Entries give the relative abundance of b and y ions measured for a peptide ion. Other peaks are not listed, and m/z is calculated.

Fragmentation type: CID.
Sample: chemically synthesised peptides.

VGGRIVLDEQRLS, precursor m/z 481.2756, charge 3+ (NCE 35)
860.4472/70 <y(7)>|810.4832/40 <b(8)>|747.3632/250 <y(6)>|695.4563/120 <b(7)>|671.8755/999 <y(12) 2+>|668.8884/270 <b(12) 2+>|643.3647/280 <y(11) 2+>|632.3362/130 <y(5)>
614.8541/40 <y(10) 2+>|612.3464/150 <b(11) 2+>|582.3722/180 <b(6)>|536.8035/10 <y(9) 2+>|534.2958/50 <b(10) 2+>|503.2936/180 <y(4)>|470.2665/60 <b(9) 2+>|430.7273/190 <y(7) 2+>
405.7452/230 <b(8) 2+>|375.2350/100 <y(3)>|374.1852/60 <y(6) 2+>|370.2197/30 <b(4)>|348.2318/150 <b(7) 2+>|316.6718/30 <y(5) 2+>|291.6897/90 <b(6) 2+>|219.1339/10 <y(2)>
185.6135/20 <b(4) 2+>|157.0972/20 <b(2)>

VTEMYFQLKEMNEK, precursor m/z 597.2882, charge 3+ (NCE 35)
845.8944/280 <y(13) 2+>|795.3705/999 <y(12) 2+>|730.8492/230 <y(11) 2+>|665.3290/140 <y(10) 2+>|650.2814/10 <y(5)>|583.7974/50 <y(9) 2+>|570.7916/10 <b(9) 2+>|510.2632/20 <y(8) 2+>
201.1234/40 <b(2)>

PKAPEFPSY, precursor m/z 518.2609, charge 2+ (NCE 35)
938.4618/30 <y(8)>|854.4407/210 <b(8)>|810.3668/470 <y(7)>|767.4086/70 <b(7)>|739.3297/200 <y(6)>|670.3559/979 <b(6)>|642.2770/40 <y(5)>|523.2875/20 <b(5)>
513.2344/60 <y(4)>|427.7240/579 <b(8) 2+>|394.2449/10 <b(4)>|384.2080/160 <b(7) 2+>|366.1660/999 <y(3)>|297.1921/180 <b(3)>|269.1132/130 <y(2)>|226.1550/250 <b(2)>
182.0812/220 <y(1)>

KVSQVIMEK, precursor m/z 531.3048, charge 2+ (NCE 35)
933.5074/569 <y(8)>|915.4968/190 <b(8)>|834.4390/999 <y(7)>|786.4542/120 <b(7)>|747.4069/60 <y(6)>|655.4138/140 <b(6)>|619.3484/90 <y(5)>|542.3297/40 <b(5)>
520.2800/110 <y(4)>|467.2573/20 <y(8) 2+>|458.2520/20 <b(8) 2+>|443.2613/20 <b(4)>|407.1959/170 <y(3)>|374.2071/10 <y(6) 2+>|315.2027/40 <b(3)>|276.1554/60 <y(2)>
228.1707/50 <b(2)>|222.1343/10 <b(4) 2+>

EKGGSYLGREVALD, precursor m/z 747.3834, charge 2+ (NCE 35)
1247.6378/60 <b(12)>|1236.6219/330 <y(12)>|1179.6005/50 <y(11)>|1176.6007/100 <b(11)>|1122.5790/50 <y(10)>|1077.5323/70 <b(10)>|1035.5470/110 <y(9)>|948.4897/50 <b(9)>
872.4836/170 <y(8)>|792.3887/20 <b(8)>|759.3995/250 <y(7)>|735.3672/80 <b(7)>|702.3781/90 <y(6)>|682.8621/260 <y(13) 2+>|680.8646/999 <b(13) 2+>|624.3226/260 <b(12) 2+>
622.2831/170 <b(6)>|618.8146/30 <y(12) 2+>|590.3038/20 <y(11) 2+>|588.8040/150 <b(11) 2+>|561.7931/20 <y(10) 2+>|546.2770/20 <y(5)>|539.2698/20 <b(10) 2+>|474.7485/10 <b(9) 2+>
459.2198/20 <b(5)>|396.6980/20 <b(8) 2+>|318.1660/20 <y(3)>|315.1663/10 <b(3)>|258.1448/20 <b(2)>|247.1288/20 <y(2)>

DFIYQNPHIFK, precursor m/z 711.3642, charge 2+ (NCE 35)
1275.6157/130 <b(10)>|1159.6259/100 <y(9)>|1128.5472/430 <b(9)>|1046.5417/999 <y(8)>|1015.4632/150 <b(8)>|883.4785/500 <y(7)>|878.4043/10 <b(7)>|781.3515/120 <b(6)>
755.4199/549 <y(6)>|667.3086/100 <b(5)>|653.8508/180 <y(10) 2+>|641.3770/639 <y(5)>|580.3166/539 <y(9) 2+>|544.3242/100 <y(4)>|539.2500/120 <b(4)>|523.7745/240 <y(8) 2+>
442.2429/20 <y(7) 2+>|407.2653/150 <y(3)>|376.1867/350 <b(3)>|294.1812/250 <y(2)>|263.1026/370 <b(2)>

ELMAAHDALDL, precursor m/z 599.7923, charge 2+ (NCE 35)
1069.5347/10 <y(10)>|1067.4827/220 <b(10)>|956.4506/160 <y(9)>|952.4557/799 <b(9)>|839.3716/170 <b(8)>|825.4101/170 <y(8)>|768.3345/20 <b(7)>|754.3730/110 <y(7)>
683.3359/40 <y(6)>|653.3076/20 <b(6)>|546.2770/50 <y(5)>|535.2710/360 <y(10) 2+>|534.2449/999 <b(10) 2+>|516.2487/80 <b(5)>|478.7289/80 <y(9) 2+>|476.7315/110 <b(9) 2+>
445.2115/50 <b(4)>|431.2500/20 <y(4)>|420.1895/10 <b(8) 2+>|413.2087/80 <y(8) 2+>|384.6709/70 <b(7) 2+>|377.6901/20 <y(7) 2+>|374.1744/30 <b(3)>|360.2129/50 <y(3)>
342.1716/20 <y(6) 2+>|327.1574/20 <b(6) 2+>|247.1288/370 <y(2)>|243.1339/70 <b(2)>